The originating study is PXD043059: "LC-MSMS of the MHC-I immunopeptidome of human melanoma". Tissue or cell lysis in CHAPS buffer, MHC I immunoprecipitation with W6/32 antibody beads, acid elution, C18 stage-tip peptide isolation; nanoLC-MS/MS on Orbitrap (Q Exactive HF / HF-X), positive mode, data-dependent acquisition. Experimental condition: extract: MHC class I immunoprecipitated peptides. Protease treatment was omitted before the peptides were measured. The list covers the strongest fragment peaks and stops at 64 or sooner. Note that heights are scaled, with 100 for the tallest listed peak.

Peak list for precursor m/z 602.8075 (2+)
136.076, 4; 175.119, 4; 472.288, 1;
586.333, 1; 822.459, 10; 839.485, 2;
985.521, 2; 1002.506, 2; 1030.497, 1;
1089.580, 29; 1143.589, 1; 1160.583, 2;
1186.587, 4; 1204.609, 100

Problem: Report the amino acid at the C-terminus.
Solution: R = arginine.

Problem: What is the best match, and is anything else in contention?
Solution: DSYPRNPTVR - confident

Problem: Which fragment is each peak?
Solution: 136.08 -> Imm-Y | 175.12 -> y1 | 472.29 -> y4 | 586.33 -> y5 | 822.46 -> y7-NH3 | 839.49 -> y7 | 985.52 -> y8-NH3 | 1002.51 -> a9 | 1030.50 -> b9 | 1089.58 -> y9 | 1204.61 -> prec

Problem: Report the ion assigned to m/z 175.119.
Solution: m/z: 175.119 | Ion: y1 | Description: the last residue (R), charge 1+

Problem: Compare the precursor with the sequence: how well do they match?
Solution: With a calculated m/z of 602.8071, the error comes to +0.7 ppm.